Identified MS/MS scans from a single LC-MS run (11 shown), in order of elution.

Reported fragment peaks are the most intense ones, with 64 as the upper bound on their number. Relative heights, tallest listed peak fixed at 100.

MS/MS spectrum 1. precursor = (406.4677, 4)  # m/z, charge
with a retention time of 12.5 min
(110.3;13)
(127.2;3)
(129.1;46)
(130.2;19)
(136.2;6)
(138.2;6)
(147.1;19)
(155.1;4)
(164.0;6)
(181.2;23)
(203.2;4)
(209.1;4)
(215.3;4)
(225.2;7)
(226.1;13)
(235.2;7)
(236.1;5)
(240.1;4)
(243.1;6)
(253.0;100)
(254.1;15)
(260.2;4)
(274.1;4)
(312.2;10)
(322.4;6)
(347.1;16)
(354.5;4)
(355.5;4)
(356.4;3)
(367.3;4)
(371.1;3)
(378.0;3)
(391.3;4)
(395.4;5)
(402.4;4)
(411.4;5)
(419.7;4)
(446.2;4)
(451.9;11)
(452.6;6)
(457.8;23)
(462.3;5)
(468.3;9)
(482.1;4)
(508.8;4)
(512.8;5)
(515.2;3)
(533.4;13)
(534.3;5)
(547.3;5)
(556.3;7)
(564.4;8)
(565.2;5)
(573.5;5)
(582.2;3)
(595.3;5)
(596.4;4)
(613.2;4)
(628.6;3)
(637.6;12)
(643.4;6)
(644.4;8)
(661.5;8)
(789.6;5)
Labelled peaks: [(147.1, "y1 +K"), (260.2, "y2 +I"), (347.1, "y3 +S"), (462.3, "y4 +D"), (533.4, "y5 +A"), (661.5, "y6 +Q"), (789.6, "y7 +K"), (395.4, "y7++"), (637.6, "y11++"), (457.8, "y12+++ +P"), (253.0, "b2 +HD"), (129.1, "y1-H2O"), (643.4, "y6-H2O"), (534.3, "y5 iso1")]
Peptide: HDPKELNKQADSIK (firm, 99%)
Elemental formula: C69H115N21O24
Calculated mass: 1621.8424 Da
Cleavages seen: 9 of 13
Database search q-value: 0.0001
Residues whose order the peaks leave open: H1-D2, K4-N7

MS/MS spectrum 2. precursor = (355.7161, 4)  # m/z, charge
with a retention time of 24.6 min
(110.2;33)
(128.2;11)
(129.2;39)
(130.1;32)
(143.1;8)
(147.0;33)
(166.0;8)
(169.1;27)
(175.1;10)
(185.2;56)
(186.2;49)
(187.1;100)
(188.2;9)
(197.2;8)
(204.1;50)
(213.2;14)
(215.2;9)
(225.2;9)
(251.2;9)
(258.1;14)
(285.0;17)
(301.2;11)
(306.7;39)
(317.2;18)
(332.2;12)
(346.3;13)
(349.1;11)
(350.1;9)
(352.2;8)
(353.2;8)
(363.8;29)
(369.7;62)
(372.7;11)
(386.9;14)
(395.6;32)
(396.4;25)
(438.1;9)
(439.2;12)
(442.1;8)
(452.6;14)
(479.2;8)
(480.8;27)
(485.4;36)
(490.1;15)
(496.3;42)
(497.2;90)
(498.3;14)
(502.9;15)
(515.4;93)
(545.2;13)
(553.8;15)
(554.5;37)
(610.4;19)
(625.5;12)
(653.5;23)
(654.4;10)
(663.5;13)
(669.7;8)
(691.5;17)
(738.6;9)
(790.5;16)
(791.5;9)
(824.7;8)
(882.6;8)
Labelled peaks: [(147.0, "y1 +K"), (204.1, "y2 +G"), (317.2, "y3 +I"), (515.4, "y5 +VV"), (882.6, "y9"), (442.1, "y9++"), (485.4, "y10++ +S"), (553.8, "y11++ +H"), (369.7, "y11+++"), (610.4, "y12++ +I"), (502.9, "b10++"), (129.2, "y1-H2O"), (497.2, "y5-H2O"), (110.2, "immonium H"), (498.3, "y5-H2O iso1")]
Peptide: VTIHSGRPGVVIGK (firm, 99%)
Elemental formula: C63H110N20O17
Calculated mass: 1418.8358 Da
Cleavages seen: 9 of 13
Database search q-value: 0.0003
Protein's organism: Methylorubrum extorquens
Residues whose order the peaks leave open: V1-T2, G6-G9

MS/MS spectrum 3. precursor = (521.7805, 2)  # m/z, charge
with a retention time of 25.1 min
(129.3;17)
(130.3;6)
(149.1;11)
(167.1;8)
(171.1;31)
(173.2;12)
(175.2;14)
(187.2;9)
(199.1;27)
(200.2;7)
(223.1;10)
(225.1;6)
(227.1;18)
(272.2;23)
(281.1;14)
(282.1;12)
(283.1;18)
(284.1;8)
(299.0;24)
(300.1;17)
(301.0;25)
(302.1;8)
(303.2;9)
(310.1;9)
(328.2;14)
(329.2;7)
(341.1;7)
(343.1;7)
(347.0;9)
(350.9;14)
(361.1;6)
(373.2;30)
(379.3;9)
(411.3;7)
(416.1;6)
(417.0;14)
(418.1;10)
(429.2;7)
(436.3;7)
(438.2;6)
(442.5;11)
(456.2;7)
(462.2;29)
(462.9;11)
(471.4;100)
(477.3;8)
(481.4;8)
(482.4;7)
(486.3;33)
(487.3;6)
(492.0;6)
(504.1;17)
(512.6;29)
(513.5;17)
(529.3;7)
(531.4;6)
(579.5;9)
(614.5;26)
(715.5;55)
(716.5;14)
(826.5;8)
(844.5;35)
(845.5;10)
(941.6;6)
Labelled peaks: [(175.2, "y1 +R"), (272.2, "y2 +P"), (373.2, "y3 +T"), (486.3, "y4 +L"), (614.5, "y5 +Q"), (715.5, "y6 +T"), (844.5, "y7 +E"), (941.6, "y8 +P"), (471.4, "y8++"), (199.1, "b2 +TP"), (328.2, "b3 +E"), (429.2, "b4 +T"), (826.5, "y7-H2O"), (310.1, "b3-H2O"), (411.3, "b4-H2O"), (171.1, "a2"), (529.3, "a5"), (487.3, "y4 iso1"), (716.5, "y6 iso1"), (845.5, "y7 iso1")]
Peptide: TPETQLTPR (firm, 99%)
Elemental formula: C44H75N13O16
Calculated mass: 1041.5455 Da
Cleavages seen: 8 of 8
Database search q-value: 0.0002
Residues whose order the peaks leave open: none

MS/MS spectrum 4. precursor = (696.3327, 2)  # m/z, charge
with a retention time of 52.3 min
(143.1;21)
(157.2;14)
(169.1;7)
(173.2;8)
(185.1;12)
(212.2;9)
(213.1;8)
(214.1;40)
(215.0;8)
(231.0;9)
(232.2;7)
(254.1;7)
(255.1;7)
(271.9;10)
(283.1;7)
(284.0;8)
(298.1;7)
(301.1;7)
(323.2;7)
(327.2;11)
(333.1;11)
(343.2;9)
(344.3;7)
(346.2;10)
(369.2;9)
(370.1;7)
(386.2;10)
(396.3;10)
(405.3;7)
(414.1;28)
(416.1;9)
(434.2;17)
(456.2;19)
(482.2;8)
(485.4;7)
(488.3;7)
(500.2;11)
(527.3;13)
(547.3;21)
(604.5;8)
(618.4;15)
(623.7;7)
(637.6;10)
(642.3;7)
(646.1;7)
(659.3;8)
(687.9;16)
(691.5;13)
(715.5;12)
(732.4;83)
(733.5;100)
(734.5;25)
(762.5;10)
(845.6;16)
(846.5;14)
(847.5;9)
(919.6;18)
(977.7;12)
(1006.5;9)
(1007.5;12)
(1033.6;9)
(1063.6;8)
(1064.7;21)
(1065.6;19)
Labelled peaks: [(333.1, "y3 +TGR"), (434.2, "y4 +T"), (547.3, "y5 +L"), (618.4, "y6 +A"), (733.5, "y7 +D"), (919.6, "y8 +W"), (1033.6, "y9 +N"), (659.3, "b6"), (845.6, "b8 +DA"), (157.2, "y1-H2O"), (214.1, "y2-H2O"), (715.5, "y7-H2O"), (212.2, "b3-H2O"), (456.2, "b5-NH3"), (642.3, "b6-NH3"), (734.5, "y7 iso1")]
Peptide: GATENWDALTTGR (firm, 99%)
Elemental formula: C58H90N18O22
Calculated mass: 1390.6477 Da
Cleavages seen: 7 of 12
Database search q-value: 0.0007
Residues whose order the peaks leave open: G1-E4, T11-R13

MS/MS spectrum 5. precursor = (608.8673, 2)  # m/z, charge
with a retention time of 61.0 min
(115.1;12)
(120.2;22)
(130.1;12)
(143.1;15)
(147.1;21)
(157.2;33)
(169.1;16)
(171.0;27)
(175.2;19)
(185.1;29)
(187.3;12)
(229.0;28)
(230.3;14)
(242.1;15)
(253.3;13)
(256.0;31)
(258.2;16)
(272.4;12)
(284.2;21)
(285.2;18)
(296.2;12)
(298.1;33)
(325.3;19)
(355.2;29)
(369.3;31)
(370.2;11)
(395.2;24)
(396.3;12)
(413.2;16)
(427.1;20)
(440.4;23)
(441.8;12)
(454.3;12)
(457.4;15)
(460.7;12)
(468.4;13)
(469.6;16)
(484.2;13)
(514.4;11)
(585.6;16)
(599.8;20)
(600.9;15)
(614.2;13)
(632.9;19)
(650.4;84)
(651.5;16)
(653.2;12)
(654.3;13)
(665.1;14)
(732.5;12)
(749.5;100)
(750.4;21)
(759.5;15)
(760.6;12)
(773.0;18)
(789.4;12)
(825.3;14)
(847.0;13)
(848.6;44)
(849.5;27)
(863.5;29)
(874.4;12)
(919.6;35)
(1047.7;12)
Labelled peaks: [(175.2, "y1 +R"), (650.4, "y6"), (749.5, "y7 +V"), (848.6, "y8 +V"), (919.6, "y9 +A"), (185.1, "b2 +LA"), (298.1, "b3 +L"), (369.3, "b4 +A"), (468.4, "b5 +V"), (157.2, "a2"), (440.4, "a5"), (599.8, "parent-H2O++"), (651.5, "y6 iso1"), (750.4, "y7 iso1"), (849.5, "y8 iso1")]
Peptide: LALAVVSTSSLR (firm, 99%)
Elemental formula: C53H97N15O17
Calculated mass: 1215.7187 Da
Cleavages seen: 6 of 11
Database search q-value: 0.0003
Protein's organism: Methylorubrum extorquens
Residues whose order the peaks leave open: L1-A2, S7-L11

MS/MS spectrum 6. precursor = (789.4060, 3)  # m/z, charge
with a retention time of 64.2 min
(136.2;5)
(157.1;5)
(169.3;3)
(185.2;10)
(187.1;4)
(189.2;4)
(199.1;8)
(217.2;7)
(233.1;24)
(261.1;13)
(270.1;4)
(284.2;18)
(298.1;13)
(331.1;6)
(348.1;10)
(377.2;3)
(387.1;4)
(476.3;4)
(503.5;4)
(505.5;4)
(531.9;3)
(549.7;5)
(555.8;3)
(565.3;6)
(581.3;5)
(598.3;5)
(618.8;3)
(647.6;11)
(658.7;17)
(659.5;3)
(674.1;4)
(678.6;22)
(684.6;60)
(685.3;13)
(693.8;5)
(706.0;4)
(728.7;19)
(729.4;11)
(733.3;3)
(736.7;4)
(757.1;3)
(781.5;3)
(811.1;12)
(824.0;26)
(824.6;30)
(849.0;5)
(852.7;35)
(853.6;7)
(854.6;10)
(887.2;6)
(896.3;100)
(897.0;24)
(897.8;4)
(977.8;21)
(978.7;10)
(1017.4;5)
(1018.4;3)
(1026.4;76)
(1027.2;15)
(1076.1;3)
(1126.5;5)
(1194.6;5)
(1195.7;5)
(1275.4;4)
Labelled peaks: [(331.1, "y2 +RR"), (581.3, "y10++"), (658.7, "y12++ +PG"), (693.8, "y13++ +A"), (824.0, "y15++ +PY"), (852.7, "y16++ +G"), (896.3, "y17++ +S"), (977.8, "y18++ +Y"), (1026.4, "y19++ +P"), (684.6, "y19+++"), (217.2, "b2 +DT"), (199.1, "b2-H2O"), (298.1, "b3-H2O"), (189.2, "a2"), (685.3, "y13-NH3++ or y13-H2O++"), (136.2, "immonium Y")]
Peptide: DTVPYSGPYAPGTIVVSTTERR (firm, 99%)
Elemental formula: C104H164N28O35
Calculated mass: 2365.1914 Da
Cleavages seen: 10 of 21
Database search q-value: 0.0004
Protein's organism: Methylorubrum extorquens
Residues whose order the peaks leave open: D1-T2, P8-Y9, P11-G12, T13-E20

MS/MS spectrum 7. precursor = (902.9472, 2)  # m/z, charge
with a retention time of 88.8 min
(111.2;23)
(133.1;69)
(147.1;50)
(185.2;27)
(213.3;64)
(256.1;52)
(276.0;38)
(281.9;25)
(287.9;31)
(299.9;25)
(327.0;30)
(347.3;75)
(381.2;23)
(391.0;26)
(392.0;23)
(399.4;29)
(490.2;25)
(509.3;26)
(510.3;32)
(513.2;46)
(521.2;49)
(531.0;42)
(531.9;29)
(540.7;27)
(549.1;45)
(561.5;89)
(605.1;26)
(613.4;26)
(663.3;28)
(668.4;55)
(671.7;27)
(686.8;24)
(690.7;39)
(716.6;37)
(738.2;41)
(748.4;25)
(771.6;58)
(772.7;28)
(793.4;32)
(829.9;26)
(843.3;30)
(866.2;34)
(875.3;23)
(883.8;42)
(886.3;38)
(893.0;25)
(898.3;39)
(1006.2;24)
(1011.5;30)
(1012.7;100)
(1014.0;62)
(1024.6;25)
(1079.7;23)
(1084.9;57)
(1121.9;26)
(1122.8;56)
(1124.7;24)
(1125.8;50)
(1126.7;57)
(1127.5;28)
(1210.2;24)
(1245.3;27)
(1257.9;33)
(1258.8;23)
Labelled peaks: [(147.1, "y1 +K"), (347.3, "y3 +VT"), (883.8, "y8"), (1012.7, "y9 +E"), (1125.8, "y10 +L"), (276.0, "b2 +DC[Carbamidomethyl]"), (391.0, "b3 +D"), (549.1, "b5 +GT"), (793.4, "b7 +ML")]
Peptide: DC[Carbamidomethyl]DGTMLEINPLVVTK (firm, 99%)
Elemental formula: C76H129N19O27S2
Calculated mass: 1803.8747 Da
Cleavages seen: 8 of 15
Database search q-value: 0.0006
Protein's organism: Methylorubrum extorquens
Residues whose order the peaks leave open: D1-C2, G4-T5, I9-V13, V14-T15

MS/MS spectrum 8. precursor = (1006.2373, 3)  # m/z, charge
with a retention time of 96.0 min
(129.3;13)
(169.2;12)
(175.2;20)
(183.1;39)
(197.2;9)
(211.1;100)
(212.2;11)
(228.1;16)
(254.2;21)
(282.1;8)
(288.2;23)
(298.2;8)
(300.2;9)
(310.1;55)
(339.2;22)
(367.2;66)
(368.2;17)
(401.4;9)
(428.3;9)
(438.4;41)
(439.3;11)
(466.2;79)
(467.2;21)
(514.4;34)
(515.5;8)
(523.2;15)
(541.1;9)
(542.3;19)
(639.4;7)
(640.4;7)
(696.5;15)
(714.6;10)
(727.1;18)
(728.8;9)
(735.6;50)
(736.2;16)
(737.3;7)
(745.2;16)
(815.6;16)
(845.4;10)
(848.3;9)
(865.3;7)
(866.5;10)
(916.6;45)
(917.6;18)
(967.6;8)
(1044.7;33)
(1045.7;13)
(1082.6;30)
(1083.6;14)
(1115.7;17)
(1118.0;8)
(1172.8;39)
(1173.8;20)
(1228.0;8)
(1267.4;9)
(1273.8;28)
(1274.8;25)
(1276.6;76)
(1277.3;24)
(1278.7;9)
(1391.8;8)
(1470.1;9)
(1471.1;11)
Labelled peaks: [(175.2, "y1 +R"), (288.2, "y2 +L"), (401.4, "y3 +L"), (514.4, "y4 +L"), (714.6, "y6 +SI"), (815.6, "y7 +T"), (916.6, "y8 +T"), (1044.7, "y9 +Q"), (523.2, "y9++"), (1115.7, "y10 +A"), (1172.8, "y11 +G"), (1273.8, "y12 +T"), (1470.1, "y14 +PV"), (735.6, "y14++"), (1228.0, "y23++"), (1276.6, "y24++ +P"), (254.2, "b3 +GVP"), (367.2, "b4 +L"), (466.2, "b5 +V"), (282.1, "b6++ +P"), (696.5, "y6-H2O"), (1267.4, "y24-H2O++"), (339.2, "a4"), (865.3, "a9"), (438.4, "a5 or b9-H2O++"), (368.2, "b4 iso1"), (467.2, "b5 iso1"), (515.5, "y4 iso1"), (917.6, "y8 iso1"), (1045.7, "y9 iso1"), (1173.8, "y11 iso1"), (1274.8, "y12 iso1")]
Peptide: GVPLVPSDKLPIDTDPVTGAQTTSILLLR (firm, 99%)
Elemental formula: C135H230N34O43
Calculated mass: 3015.6856 Da
Cleavages seen: 16 of 28
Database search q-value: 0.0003
Residues whose order the peaks leave open: G1-P3, S7-D15, P16-V17, S24-I25

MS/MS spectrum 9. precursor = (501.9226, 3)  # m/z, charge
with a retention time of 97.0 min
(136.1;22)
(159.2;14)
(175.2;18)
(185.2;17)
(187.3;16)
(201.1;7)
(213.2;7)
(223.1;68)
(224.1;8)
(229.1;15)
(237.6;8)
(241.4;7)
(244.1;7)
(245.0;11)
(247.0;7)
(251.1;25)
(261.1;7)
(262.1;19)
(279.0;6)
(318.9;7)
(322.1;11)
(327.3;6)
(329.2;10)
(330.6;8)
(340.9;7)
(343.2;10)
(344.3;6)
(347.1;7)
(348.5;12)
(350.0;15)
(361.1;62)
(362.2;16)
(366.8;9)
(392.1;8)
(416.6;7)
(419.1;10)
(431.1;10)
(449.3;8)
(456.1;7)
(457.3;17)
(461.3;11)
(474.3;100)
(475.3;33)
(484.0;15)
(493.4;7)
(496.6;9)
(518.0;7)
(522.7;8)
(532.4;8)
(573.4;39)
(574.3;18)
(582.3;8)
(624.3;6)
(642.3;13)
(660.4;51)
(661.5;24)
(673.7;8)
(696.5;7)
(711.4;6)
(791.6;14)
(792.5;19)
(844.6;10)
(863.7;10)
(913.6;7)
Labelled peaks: [(175.2, "y1 +R"), (262.1, "y2 +S"), (361.1, "y3 +V"), (474.3, "y4 +I"), (237.6, "y4++"), (573.4, "y5 +V"), (660.4, "y6 +S"), (791.6, "y7 +M"), (251.1, "b2 +SY"), (642.3, "b5 +LDY"), (244.1, "y2-H2O"), (461.3, "b4-H2O"), (624.3, "b5-H2O"), (223.1, "a2"), (457.3, "y4-NH3 or b8-H2O++"), (136.1, "immonium Y"), (362.2, "y3 iso1"), (475.3, "y4 iso1"), (574.3, "y5 iso1"), (661.5, "y6 iso1")]
Peptide: SYLDYAMSVIVSR (firm, 99%)
Elemental formula: C67H106N16O21S
Calculated mass: 1502.7439 Da
Cleavages seen: 9 of 12
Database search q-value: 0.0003
Protein's organism: Methylorubrum extorquens
Residues whose order the peaks leave open: S1-Y2, L3-Y5

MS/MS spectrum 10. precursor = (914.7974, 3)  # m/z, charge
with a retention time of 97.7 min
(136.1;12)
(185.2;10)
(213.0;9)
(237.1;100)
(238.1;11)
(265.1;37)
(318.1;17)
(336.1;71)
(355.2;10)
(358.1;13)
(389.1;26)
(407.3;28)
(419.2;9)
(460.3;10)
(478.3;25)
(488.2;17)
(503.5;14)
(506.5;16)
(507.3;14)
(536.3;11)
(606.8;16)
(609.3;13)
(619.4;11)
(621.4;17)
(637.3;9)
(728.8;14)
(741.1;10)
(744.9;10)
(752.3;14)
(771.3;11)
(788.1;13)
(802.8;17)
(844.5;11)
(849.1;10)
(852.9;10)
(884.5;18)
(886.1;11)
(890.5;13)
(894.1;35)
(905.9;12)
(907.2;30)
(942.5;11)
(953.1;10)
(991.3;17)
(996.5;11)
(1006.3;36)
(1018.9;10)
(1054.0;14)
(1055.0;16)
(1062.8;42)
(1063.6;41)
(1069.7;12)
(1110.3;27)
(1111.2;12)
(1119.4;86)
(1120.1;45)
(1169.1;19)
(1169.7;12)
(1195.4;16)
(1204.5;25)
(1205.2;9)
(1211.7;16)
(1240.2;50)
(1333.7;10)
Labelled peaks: [(503.5, "y4"), (752.3, "y14++"), (802.8, "y15++ +T"), (637.3, "y18+++ +AAY"), (1062.8, "y20++ +NT"), (1119.4, "y21++ +I"), (1169.1, "y22++ +V"), (1204.5, "y23++ +A"), (265.1, "b2 +TY"), (336.1, "b3 +A"), (407.3, "b4 +A"), (506.5, "b5 +V"), (619.4, "b6 +I"), (318.1, "b3-H2O"), (389.1, "b4-H2O"), (488.2, "b5-H2O"), (237.1, "a2"), (478.3, "a5 or y13+++"), (136.1, "immonium Y")]
Peptide: TYAAVINTAAYTAVDKAESEVAAAWR (good, 90%)
Elemental formula: C122H188N32O40
Calculated mass: 2741.3661 Da
Cleavages seen: 9 of 25
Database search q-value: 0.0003
Protein's organism: Methylorubrum extorquens
Residues whose order the peaks leave open: T1-Y2, N7-T8, A9-Y11, A13-A22, A23-R26

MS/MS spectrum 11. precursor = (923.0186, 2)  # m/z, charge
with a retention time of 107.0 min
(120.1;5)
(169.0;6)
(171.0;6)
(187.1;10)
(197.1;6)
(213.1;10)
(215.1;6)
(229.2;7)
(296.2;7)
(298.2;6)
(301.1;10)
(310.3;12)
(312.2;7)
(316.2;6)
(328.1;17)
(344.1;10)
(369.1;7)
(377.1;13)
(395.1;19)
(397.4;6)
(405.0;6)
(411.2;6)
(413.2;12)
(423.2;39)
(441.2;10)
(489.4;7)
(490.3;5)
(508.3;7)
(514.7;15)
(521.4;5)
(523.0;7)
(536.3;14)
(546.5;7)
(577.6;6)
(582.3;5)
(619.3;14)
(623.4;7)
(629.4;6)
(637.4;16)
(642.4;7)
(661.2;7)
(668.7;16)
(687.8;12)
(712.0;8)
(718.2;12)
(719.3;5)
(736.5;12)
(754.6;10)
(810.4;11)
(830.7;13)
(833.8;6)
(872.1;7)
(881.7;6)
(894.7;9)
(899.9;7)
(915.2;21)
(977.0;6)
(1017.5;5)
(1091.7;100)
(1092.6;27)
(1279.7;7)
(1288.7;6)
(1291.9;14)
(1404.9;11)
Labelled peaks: [(810.4, "y8"), (1091.7, "y11 +PLA"), (546.5, "y11++"), (1291.9, "y13 +TV"), (1404.9, "y14 +I"), (328.1, "b3 +EPT"), (441.2, "b4 +I"), (754.6, "b7 +ITV"), (229.2, "y2-NH3"), (310.3, "b3-H2O"), (423.2, "b4-H2O"), (536.3, "b5-H2O"), (637.4, "b6-H2O"), (736.5, "b7-H2O"), (1017.5, "b10-H2O"), (413.2, "a4"), (120.1, "immonium F")]
Peptide: EPTIITVPLAGFAAAFAR (good, 90%)
Elemental formula: C87H137N21O23
Calculated mass: 1844.0196 Da
Cleavages seen: 5 of 17
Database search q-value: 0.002
Residues whose order the peaks leave open: E1-T3, T6-V7, P8-A10, G11-R18

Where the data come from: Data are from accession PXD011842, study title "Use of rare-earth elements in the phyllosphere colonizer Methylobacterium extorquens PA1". The biological material was derived from Methylorubrum extorquens PA1. Experimental condition: strain: PA1; material: bacterial cells. Cleaved with trypsin. Recorded with HCD fragmentation (instrument: Orbitrap Fusion). Low-resolution MS/MS; allow 0.5 m/z on fragment masses.